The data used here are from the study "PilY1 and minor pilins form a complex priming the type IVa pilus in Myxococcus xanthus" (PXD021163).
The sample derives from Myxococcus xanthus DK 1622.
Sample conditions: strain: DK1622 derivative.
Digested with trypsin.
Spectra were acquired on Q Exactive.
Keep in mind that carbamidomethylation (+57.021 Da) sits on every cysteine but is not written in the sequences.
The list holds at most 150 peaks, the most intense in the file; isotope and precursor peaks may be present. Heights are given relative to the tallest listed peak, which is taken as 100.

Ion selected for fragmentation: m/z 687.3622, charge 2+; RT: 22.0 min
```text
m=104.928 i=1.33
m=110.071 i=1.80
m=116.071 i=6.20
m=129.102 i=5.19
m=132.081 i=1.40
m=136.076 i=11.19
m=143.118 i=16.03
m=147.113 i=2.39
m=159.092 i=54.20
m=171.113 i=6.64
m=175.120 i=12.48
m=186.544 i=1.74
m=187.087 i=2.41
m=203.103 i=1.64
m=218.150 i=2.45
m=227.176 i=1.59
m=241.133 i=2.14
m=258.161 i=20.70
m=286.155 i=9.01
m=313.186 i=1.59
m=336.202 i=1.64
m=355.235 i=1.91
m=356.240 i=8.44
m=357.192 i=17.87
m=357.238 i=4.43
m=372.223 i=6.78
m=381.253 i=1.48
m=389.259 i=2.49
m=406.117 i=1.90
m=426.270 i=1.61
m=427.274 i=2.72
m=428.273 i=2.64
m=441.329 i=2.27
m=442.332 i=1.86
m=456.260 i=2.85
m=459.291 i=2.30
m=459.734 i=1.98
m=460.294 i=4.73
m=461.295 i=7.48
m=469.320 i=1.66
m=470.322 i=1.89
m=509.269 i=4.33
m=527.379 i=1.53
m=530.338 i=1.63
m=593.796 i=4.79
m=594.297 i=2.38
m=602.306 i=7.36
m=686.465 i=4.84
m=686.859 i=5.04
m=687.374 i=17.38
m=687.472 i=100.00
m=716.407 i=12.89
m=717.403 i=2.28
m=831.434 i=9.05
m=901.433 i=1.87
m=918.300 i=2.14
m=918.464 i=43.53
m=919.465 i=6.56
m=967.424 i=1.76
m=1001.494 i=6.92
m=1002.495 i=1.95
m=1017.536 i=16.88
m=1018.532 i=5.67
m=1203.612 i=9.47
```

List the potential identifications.
AVWVSDGENLKR - 0.99

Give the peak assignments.
  159.092 imm. W
  918.464 y8
  258.161 internal VW-28
  357.192 b3
  1017.536 y9
  143.118 a2
  716.407 y6
  175.120 y1
  1203.612 y10
  831.434 y7
  286.155 internal VW
  602.306 y10^2
  171.113 b2
  919.465 y8 isotope
  1018.532 y9 isotope
  593.796 y10-17^2
  509.269 y9^2
  456.260 b4
  594.297 y10-17^2 isotope
  459.734 y8^2
  901.433 y8-17
  530.338 y4

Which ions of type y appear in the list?
y1, y4, y6, y7, y8, y9 and y10.

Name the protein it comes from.
MYXO-CTERM domain-containing protein (MXAN_5453, Q1D177), residues 412 to 423.